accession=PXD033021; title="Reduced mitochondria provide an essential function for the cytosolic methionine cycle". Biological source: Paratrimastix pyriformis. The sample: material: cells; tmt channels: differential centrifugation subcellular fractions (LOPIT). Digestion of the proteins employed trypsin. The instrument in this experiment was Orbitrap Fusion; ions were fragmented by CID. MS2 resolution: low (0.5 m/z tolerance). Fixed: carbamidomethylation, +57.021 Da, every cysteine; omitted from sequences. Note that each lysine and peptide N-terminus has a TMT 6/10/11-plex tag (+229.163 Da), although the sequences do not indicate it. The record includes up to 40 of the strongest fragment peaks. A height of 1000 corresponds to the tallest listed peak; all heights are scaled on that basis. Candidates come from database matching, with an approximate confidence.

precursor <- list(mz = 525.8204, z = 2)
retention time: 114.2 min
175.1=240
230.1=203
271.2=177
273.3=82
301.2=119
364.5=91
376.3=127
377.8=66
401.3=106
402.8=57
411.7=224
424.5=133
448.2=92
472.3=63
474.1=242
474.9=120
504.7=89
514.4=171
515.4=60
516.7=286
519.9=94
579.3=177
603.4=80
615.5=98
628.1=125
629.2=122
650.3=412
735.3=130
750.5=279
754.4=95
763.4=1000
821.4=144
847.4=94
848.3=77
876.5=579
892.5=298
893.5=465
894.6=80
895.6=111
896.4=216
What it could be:
1. AFMALLR (firm)
Cleavages seen: 6 of 6 | Precursor neutral mass: 1049.626 Da | Residues the ladder does not order: none
Assignments:
175.1  y1+
271.2  y2-NH3+
273.3  a1+
301.2  b1+
401.3  y3+
448.2  b2+
472.3  y4+
516.7  prec-H2O++
579.3  b3+
603.4  y5+
650.3  b4+
750.5  y6+
763.4  b5+
876.5  b6+